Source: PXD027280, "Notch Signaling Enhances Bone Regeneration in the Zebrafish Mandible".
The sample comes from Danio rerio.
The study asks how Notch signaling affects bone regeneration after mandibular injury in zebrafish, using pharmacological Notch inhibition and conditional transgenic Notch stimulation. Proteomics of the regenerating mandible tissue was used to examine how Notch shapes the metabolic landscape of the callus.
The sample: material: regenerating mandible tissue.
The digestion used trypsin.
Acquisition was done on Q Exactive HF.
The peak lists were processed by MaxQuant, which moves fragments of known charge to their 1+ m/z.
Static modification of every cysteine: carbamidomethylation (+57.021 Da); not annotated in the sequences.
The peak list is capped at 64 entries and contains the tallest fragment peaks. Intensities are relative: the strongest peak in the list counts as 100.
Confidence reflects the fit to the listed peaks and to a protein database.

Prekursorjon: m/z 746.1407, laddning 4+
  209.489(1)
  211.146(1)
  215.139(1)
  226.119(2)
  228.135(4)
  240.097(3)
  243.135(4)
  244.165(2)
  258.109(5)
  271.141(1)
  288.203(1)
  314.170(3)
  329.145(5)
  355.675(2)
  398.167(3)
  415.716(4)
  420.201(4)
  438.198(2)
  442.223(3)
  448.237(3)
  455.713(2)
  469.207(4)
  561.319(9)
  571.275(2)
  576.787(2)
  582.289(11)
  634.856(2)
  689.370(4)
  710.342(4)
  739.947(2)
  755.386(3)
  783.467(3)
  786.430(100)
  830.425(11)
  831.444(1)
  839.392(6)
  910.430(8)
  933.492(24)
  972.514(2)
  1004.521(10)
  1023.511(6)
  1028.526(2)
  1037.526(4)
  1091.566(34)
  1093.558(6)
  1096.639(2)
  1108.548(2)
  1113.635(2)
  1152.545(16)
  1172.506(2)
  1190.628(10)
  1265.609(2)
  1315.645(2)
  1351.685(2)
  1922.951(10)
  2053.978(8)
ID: VVPDGQALQEALELAEQVSAFPQLCLR [good]
Modified residues: only the fixed ones; Elemental formula: C131H213N35O42S; Calculated mass: 2980.5328 Da; Mass error: +0.3 ppm; Explained intensity: 66%; Bonds covered: 11 of 26; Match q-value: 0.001; Protein: Uncharacterized protein LOC449822 isoform 1 (zgc:101569, A0A8M1N2N9); Taxon: Danio rerio; Precursor neutral mass: 2980.534 Da; Stretches of unproven order: V1-E10, L12-Q17, L26-R27
Annotation: 288.203 -> y2 +LR; 448.237 -> y3 +C; 561.319 -> y4 +L; 689.370 -> y5 +Q; 786.430 -> y6 +P; 933.492 -> y7 +F; 1004.521 -> y8 +A; 1091.566 -> y9 +S; 1190.628 -> y10 +V; 1037.526 -> b10; 1108.548 -> b11 +A; 1028.526 -> y18-H2O 2+; 215.139 -> int(LE-CO); 226.119 -> int(PQ); 228.135 -> int(QV); 240.097 -> int(QE-H2O); 243.135 -> int(LE); 258.109 -> int(QE); 314.170 -> int(EAL); 329.145 -> int(QEA); 398.167 -> int(PDGQ); 469.207 -> int(PDGQA); 582.289 -> int(PDGQAL)